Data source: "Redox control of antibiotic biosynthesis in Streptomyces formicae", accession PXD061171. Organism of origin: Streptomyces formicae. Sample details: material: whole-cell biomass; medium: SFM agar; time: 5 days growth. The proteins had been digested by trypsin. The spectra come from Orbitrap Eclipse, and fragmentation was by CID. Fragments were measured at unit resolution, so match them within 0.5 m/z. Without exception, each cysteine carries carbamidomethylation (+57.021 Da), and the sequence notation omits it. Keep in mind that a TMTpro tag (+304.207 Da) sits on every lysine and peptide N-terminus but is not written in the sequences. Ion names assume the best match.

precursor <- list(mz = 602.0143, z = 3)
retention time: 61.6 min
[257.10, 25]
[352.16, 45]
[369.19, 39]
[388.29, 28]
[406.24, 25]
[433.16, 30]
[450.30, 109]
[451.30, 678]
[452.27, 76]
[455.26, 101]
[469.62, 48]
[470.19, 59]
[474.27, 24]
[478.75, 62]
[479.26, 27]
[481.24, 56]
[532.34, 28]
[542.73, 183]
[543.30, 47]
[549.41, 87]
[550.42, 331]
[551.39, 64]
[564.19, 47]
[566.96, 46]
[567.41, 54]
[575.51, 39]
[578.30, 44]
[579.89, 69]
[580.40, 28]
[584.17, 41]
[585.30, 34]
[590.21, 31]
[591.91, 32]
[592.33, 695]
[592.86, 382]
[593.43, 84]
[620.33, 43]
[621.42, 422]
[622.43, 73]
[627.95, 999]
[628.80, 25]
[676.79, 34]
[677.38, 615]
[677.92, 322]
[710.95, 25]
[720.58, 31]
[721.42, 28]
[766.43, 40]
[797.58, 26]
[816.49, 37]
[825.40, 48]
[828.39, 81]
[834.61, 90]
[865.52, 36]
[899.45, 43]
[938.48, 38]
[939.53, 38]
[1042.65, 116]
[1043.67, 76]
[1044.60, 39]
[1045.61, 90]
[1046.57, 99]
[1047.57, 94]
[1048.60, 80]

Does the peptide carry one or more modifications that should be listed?
None.

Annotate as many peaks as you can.
450.30: b5 2+
451.30: y1
452.27: y1 M+1
532.34: y2-H2O
542.73: b7 2+
550.42: y2
551.39: y2 M+1
592.33: b8 2+
621.42: y3
622.43: y3 M+1
627.95: b9 2+
677.38: b10 2+
720.58: y4
828.39: b4
899.45: b5

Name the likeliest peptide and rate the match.
CTYVAGQVAVK, near certain

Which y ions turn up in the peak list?
y1, y2, y3 and y4.

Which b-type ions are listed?
b4, b5, b7, b8, b9 and b10.

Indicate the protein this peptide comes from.
GmrSD restriction endonucleases C-terminal domain-containing protein (KY5_3305c, A0A291QA12), residues 189 to 199.

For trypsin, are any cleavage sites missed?
None present.